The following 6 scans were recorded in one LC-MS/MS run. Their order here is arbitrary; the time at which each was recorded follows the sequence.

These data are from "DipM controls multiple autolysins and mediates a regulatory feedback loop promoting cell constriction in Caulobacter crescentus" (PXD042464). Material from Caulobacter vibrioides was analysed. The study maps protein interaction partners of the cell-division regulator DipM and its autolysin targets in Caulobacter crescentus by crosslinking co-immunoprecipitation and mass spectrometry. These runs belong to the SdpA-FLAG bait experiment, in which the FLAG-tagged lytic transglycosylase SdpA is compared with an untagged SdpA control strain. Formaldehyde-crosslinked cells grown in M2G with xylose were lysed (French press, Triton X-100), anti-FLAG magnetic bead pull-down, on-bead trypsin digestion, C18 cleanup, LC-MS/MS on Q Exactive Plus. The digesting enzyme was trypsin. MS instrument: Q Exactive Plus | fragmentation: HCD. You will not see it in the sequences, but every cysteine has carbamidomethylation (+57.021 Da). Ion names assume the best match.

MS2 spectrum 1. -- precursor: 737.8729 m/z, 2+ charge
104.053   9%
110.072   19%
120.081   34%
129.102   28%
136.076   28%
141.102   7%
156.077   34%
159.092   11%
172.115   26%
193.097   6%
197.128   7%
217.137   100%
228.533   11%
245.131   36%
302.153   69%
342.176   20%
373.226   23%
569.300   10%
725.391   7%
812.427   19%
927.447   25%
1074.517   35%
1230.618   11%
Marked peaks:
104.053  imm. M
110.072  imm. H
120.081  imm. F
156.077  y1
217.137  a2
245.131  b2
302.153  b3
342.176  y3
569.300  y6
725.391  y8
812.427  y9
927.447  y10
1074.517  y11
1230.618  y13
Match: MIGVFDSGVGGLSVH
Match confidence: 99%
RT (min): 54.5

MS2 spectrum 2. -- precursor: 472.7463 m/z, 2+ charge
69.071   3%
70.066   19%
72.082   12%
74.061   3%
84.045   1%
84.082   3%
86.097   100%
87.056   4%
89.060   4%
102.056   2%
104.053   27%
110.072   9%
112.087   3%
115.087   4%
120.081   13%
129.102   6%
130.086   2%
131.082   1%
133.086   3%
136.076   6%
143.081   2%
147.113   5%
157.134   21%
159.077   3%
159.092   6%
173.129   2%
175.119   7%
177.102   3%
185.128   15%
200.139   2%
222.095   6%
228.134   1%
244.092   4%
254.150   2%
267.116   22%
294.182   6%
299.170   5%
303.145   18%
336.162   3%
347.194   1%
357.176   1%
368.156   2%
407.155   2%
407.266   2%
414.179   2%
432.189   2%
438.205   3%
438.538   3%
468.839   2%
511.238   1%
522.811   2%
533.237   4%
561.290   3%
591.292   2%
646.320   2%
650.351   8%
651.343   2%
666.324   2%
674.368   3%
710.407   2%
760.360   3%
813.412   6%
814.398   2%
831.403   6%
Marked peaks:
74.061  imm. T
84.045  imm. E-H2O
86.097  imm. L/I
87.056  imm. N
102.056  imm. E
110.072  imm. H
120.081  imm. F
157.134  a2
185.128  b2
200.139  NL-CO internal
228.134  NL internal
299.170  b3
303.145  y2
368.156  TEH internal
414.179  y3-H2O
432.189  y3
533.237  y4
646.320  y5
760.360  y6
831.403  y7
Match: IANLTEHF
Match confidence: 99%
RT (min): 32.5

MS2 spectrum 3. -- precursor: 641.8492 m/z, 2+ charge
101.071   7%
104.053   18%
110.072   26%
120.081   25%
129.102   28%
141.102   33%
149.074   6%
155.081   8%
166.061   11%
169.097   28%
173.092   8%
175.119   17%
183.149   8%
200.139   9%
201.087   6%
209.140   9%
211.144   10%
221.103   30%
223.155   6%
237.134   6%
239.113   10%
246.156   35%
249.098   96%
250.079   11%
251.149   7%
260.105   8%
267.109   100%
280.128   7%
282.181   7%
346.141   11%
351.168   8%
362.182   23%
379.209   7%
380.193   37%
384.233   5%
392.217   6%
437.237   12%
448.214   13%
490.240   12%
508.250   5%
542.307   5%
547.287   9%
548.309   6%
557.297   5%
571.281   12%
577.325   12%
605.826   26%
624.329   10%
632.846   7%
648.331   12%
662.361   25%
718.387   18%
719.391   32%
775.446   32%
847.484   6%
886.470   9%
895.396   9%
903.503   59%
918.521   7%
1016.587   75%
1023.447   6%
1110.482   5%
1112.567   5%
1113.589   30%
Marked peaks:
101.071  imm. Q
110.072  imm. H
183.149  PI-CO internal
211.144  PI internal
223.155  HL-CO internal
239.113  a2
249.098  b2-H2O
251.149  HL internal
267.109  b2
362.182  b3-H2O
379.209  HLQ internal
380.193  b3
384.233  LNR internal
392.217  y3
437.237  b7-H2O 2+
490.240  b4-H2O
508.250  b4
542.307  b9-H2O 2+
577.325  y9 2+
632.846  precursor-H2O 2+
662.361  y5
775.446  y6
886.470  y7-NH3
903.503  y7
1016.587  y8
Match: EHLQLNRPIY
Match confidence: 99%
RT (min): 28.8

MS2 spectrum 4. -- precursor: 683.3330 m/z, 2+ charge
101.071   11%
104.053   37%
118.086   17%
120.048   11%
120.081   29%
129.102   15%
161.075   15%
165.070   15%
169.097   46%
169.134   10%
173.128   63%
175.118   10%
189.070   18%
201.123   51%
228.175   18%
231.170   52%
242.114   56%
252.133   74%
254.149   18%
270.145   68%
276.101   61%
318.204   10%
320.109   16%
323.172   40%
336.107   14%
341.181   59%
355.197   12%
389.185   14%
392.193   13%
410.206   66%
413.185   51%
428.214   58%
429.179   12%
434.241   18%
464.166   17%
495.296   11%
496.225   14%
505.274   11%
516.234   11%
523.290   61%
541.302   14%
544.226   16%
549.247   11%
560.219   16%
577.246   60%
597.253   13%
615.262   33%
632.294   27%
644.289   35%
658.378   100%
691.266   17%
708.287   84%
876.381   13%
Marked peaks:
101.071  imm. Q
104.053  imm. M
118.086  y1
161.075  a2
189.070  b2
231.170  y2
252.133  PAT-H2O internal
270.145  PAT internal
318.204  y3
336.107  b3
341.181  PATA internal
389.185  M[+15.9949]QL internal
428.214  PATAS internal
464.166  b4
541.302  PATASL internal
560.219  b5-NH3
577.246  b5
644.289  b6-CH4SO
658.378  y7
691.266  b6-NH3
708.287  b6
876.381  b8
Match: GMM[+15.9949]QLMPATASLV
Match confidence: 90%
Other candidates: GM[+15.9949]MQLMPATASLV 10%
RT (min): 59.8

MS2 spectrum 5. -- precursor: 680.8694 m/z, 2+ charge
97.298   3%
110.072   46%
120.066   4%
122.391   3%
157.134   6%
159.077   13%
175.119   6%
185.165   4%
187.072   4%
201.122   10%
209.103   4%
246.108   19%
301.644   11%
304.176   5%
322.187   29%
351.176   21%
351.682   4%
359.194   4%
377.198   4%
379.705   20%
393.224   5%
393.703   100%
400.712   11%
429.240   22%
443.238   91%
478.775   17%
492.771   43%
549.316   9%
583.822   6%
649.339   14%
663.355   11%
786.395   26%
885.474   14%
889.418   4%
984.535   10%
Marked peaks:
110.072  imm. H
120.066  y1
157.134  a2
159.077  y2-H2O
201.122  LS internal
209.103  HA internal
246.108  y3-H2O
304.176  b3-H2O
322.187  b3
359.194  y4-H2O
377.198  y4
393.224  b4
393.703  b8 2+
443.238  b9 2+
492.771  b10 2+
549.316  b11 2+
583.822  b12-H2O 2+
649.339  b7
786.395  b8
885.474  b9
984.535  b10
Match: ALHAQGAHVVLSGT
Match confidence: 99%
RT (min): 21.1

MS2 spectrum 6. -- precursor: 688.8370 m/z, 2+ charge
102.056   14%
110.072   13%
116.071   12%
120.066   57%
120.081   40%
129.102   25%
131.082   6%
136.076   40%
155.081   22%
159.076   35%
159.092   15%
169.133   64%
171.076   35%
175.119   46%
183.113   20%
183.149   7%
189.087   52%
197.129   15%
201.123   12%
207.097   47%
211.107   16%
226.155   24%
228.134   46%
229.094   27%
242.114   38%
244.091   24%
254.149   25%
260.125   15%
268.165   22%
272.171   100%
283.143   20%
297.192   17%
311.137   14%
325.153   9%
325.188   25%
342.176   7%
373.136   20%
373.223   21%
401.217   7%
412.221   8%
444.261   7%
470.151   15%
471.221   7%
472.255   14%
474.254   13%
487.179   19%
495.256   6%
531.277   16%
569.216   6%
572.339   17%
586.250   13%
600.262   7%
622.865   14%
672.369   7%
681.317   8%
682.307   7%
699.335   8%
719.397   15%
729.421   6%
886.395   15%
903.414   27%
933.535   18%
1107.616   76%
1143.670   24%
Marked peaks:
102.056  y1-H2O
120.066  y1
120.081  imm. F
189.087  y2-H2O
207.097  y2
211.107  b2-NH3
228.134  b2
254.149  GPV internal
260.125  y3-H2O
268.165  PVA internal
325.153  b3-NH3
325.188  GPVA internal
342.176  b3
373.136  NEE internal
401.217  VFGP internal
471.221  b4
474.254  y5
487.179  NNEE internal
531.277  y6
600.262  b5
681.317  b6-H2O
682.307  b6-NH3
699.335  b6
886.395  b8-NH3
903.414  b8
Match: INNEEVFGPVAST
Match confidence: 99%
RT (min): 41.8